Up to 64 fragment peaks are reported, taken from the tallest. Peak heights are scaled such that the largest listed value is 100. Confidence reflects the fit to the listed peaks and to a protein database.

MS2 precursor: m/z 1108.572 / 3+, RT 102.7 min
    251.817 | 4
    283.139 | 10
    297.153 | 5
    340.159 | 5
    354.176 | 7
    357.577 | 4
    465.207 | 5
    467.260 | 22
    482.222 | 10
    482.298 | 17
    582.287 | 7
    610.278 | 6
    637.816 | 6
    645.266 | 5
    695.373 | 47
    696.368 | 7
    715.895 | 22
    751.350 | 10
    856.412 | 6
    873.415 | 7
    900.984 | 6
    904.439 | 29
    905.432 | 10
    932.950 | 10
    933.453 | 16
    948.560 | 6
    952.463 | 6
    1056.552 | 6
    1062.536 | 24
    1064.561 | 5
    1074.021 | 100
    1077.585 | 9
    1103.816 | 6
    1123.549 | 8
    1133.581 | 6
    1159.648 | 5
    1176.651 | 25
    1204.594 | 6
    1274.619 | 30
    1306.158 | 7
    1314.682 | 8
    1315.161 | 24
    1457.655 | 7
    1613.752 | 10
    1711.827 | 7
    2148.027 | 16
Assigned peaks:
y(3) +FC[Carbamidomethyl]R: 482.222
y(4) +Q: 610.278
y(8): 1062.536
y(10) +PD: 1274.619
y(10)^2: 637.816
y(14): 1613.752
y(16)^2 +PP: 904.439
y(17)^2 +G: 932.950
y(20)^2 +PGQ: 1074.021
y(21)^2 +V: 1123.549
y(25)^2: 1314.682
b(6): 582.287
b(7) +I: 695.373
b(11): 1077.585
b(12) +V: 1176.651
y(25)-17^2: 1306.158
b(12)-17: 1159.648
int(PGQ): 283.139
int(PGQG): 340.159
int(PGQA): 354.176
int(PGQAI): 467.260
int(PLTAV): 482.298
y(17)^2 13C: 933.453
Call: VEPGQAIPLTAVPGQGPPPGGQPDPELLQFC[Carbamidomethyl]R at M+1 (prob. 90%)
Modified residues: carbamidomethylation on C31; Molecular formula: C148H232N40O45S; Calculated mass: 3321.6816 Da; Matched intensity: 69%; Bond coverage: 11 of 31; Observed mass: 3322.694 Da (M+1 peak); Order not shown by the fragments: V1-A6, P8-A11, P13-Q15, P19-Q22, P23-D24, P25-L28, F30-R32

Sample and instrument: The material is from Homo sapiens. Experimental condition: strain: U2OS; treatment: hydroxyurea; time: 2 h; extract: His10-SUMO-2 conjugate purification (denaturing). enzyme=trypsin. Fragmentation | HCD.